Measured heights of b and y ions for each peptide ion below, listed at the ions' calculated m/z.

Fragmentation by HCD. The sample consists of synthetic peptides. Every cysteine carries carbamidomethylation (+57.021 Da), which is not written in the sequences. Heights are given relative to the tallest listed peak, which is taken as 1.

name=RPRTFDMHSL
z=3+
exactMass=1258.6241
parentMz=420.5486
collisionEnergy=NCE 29
#Ion m/z	Int.	assignment
387.206	1.00	b6(2+)
452.727	0.65	b7(2+)
521.256	0.55	b8(2+)
110.071	0.43	Imm-H
219.134	0.26	y2
132.102	0.20	y1
564.772	0.10	b9(2+)
904.446	0.04	b7
356.193	0.04	y3
487.233	0.03	y4
773.405	0.03	b6
205.635	0.02	b3(2+)
254.161	0.02	b2
602.260	0.01	y5
329.693	0.01	b5(2+)

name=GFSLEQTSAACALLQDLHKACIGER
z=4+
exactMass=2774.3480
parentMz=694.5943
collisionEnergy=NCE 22
#Ion m/z	Int.	assignment
857.760	1.00	y23(3+)
791.055	0.96	y21(3+)
748.040	0.76	y20(3+)
705.354	0.58	y19(3+)
205.097	0.52	b2
292.129	0.47	b3
828.749	0.41	y22(3+)
671.672	0.38	y18(3+)
720.375	0.18	y12(2+)
534.256	0.14	b5
405.213	0.14	b4
642.661	0.13	y17(3+)
892.451	0.13	y15(2+)
927.969	0.13	y16(2+)
812.435	0.12	y14(2+)
776.917	0.12	y13(2+)
663.833	0.12	y11(2+)
618.982	0.11	y16(3+)
1057.528	0.09	y19(2+)
662.314	0.09	b6
1007.004	0.08	y18(2+)
595.303	0.07	y15(3+)
963.488	0.07	y17(2+)
599.803	0.05	y10(2+)
763.362	0.04	b7
542.290	0.04	y9(2+)
833.430	0.03	y7
1121.557	0.03	y20(2+)
175.119	0.03	y1
541.959	0.02	y14(3+)
480.586	0.02	y12(3+)
485.748	0.02	y8(2+)
1186.078	0.02	y21(2+)
417.219	0.02	y7(2+)

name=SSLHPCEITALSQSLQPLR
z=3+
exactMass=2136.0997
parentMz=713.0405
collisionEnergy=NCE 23
#Ion m/z	Int.	assignment
385.256	1.00	y3
513.314	0.50	y4
928.521	0.48	y8
1096.509	0.42	b10
626.398	0.38	y5
841.489	0.36	y7
548.758	0.31	b10(2+)
605.300	0.29	b11(2+)
756.362	0.29	b14(2+)
876.933	0.27	b16(2+)
1209.593	0.27	b11
648.816	0.26	b12(2+)
175.119	0.12	y1
464.764	0.12	y8(2+)
513.240	0.12	b9(2+)
1025.472	0.10	b9
1041.605	0.10	y9
924.424	0.10	b8
421.248	0.06	y7(2+)
982.001	0.05	b18(2+)
521.306	0.05	y9(2+)
925.459	0.05	b17(2+)
1296.625	0.05	b12
812.904	0.04	b15(2+)
425.214	0.03	b4
1213.690	0.02	y11
1112.642	0.02	y10
462.716	0.02	b8(2+)

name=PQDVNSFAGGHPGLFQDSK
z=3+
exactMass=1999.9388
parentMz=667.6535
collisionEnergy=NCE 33
#Ion m/z	Int.	assignment
891.457	1.00	y8
234.145	0.58	y2
226.119	0.45	b2
341.146	0.44	b3
888.421	0.21	y17(2+)
446.232	0.17	y8(2+)
624.299	0.17	y5
440.214	0.15	b4
794.404	0.14	y7
147.113	0.14	y1
781.373	0.14	y15(2+)
724.352	0.13	y14(2+)
1142.559	0.12	y11
1213.596	0.12	y12
607.302	0.11	y12(2+)
680.836	0.11	y13(2+)
349.172	0.10	y3
641.289	0.09	b6
477.230	0.09	y4
555.752	0.08	b11(2+)
830.908	0.08	y16(2+)
737.383	0.07	y6
884.408	0.07	b17(2+)
554.257	0.06	b5
571.783	0.06	y11(2+)
1085.537	0.06	y10
1110.496	0.05	b11
952.450	0.05	y18(2+)
1360.664	0.04	y13
514.762	0.04	y9(2+)
973.437	0.04	b10
859.394	0.04	b8
1447.696	0.03	y14
1028.516	0.03	y9
788.357	0.03	b7
826.894	0.02	b16(2+)
762.865	0.02	b15(2+)
689.331	0.02	b14(2+)
632.789	0.02	b13(2+)

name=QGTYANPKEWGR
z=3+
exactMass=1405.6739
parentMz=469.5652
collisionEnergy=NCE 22
#Ion m/z	Int.	assignment
479.249	1.00	y8(2+)
560.780	0.46	y9(2+)
443.730	0.31	y7(2+)
386.709	0.26	y6(2+)
611.304	0.18	y10(2+)
639.815	0.17	y11(2+)
547.262	0.11	y4
418.220	0.06	y3
772.410	0.04	y6
186.087	0.03	b2
675.357	0.02	y5
338.182	0.02	y5(2+)
175.119	0.02	y1
232.140	0.01	y2
287.135	0.01	b3
635.278	0.01	b6
886.453	0.01	y7

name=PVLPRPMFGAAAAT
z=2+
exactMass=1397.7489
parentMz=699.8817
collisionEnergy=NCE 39
#Ion m/z	Int.	assignment
197.128	1.00	b2
120.066	0.42	y1
1066.587	0.35	b10
1089.551	0.27	y11
995.549	0.25	b9
533.797	0.24	b10(2+)
1137.624	0.20	b11
498.278	0.19	b9(2+)
191.103	0.17	y2
1202.635	0.16	y12
310.213	0.14	b3
1208.661	0.14	b12
563.366	0.10	b5
569.315	0.07	b11(2+)

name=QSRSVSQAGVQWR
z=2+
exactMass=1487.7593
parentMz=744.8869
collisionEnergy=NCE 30
#Ion m/z	Int.	assignment
175.119	1.00	y1
931.474	0.50	y8
1000.517	0.47	b10
1128.576	0.41	b11
1314.655	0.32	b12
1030.543	0.28	y9
1117.575	0.28	y10
645.347	0.27	y5
901.449	0.27	b9
716.384	0.26	y6
844.427	0.25	b8
844.442	0.25	y7
657.831	0.22	b12(2+)